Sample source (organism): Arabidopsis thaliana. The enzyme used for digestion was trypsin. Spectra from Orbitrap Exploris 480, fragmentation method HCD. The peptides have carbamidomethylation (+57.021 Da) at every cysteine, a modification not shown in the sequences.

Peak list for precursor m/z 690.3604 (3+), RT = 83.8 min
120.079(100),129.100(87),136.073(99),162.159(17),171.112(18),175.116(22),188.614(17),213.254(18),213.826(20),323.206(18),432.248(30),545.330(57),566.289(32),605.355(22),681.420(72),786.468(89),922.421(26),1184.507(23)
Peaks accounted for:
175.116,y1 +R
432.248,y4 +SVA
545.330,y5 +L
786.468,y8 +GAI
566.289,b5
922.421,b9
1184.507,b11 +FD
171.112,int. VA
120.079,Imm-F
Suggested sequence: SIHVEPSDGFDVGAILSVAR
Estimated confidence: probable, 90%
Competing matches: none in contention
Modifications: none; Observed mass: 2068.059 Da; Order not shown by the fragments: S1-E5, P6-G9, F10-D11, G13-I15, S17-A19